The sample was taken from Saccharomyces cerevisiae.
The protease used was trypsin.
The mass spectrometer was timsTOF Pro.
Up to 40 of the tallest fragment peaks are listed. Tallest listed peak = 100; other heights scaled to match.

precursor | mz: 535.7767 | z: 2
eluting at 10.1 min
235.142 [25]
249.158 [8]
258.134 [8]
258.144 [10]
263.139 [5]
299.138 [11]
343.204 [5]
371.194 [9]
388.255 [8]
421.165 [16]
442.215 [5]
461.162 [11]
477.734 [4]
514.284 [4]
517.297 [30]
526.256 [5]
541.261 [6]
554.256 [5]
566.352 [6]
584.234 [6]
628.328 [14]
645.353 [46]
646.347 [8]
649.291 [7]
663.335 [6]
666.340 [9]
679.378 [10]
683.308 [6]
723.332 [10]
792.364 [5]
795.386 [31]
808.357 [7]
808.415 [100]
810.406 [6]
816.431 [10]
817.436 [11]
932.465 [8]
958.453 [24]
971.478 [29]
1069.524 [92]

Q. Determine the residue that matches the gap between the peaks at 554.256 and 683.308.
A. Gap: 129.052 | Match: glutamate (E) | Residue mass: 129.043

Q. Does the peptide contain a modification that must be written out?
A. No reportable modification.

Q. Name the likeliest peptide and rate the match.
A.
1. VYYQEIQK - 99%

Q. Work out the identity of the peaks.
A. 388.255 y3, 517.297 y4, 645.353 y5, 808.415 y6, 971.478 y7, 263.139 b2, 554.256 b4, 683.308 b5, 258.144 y2-NH3, 628.328 y5-NH3, 477.734 y7-NH3++, 235.142 a2, 371.194 internal QEI, 584.234 internal YYQE

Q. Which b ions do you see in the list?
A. b2, b4 and b5.

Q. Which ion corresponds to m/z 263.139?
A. The ion observed at m/z 263.139 is b2. It represents the first 2 residues (VY), charge 1+.

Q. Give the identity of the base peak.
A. m/z 808.415: y6, the last 6 residues (YQEIQK), charge 1+.

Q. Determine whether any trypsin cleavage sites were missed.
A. Count: 0.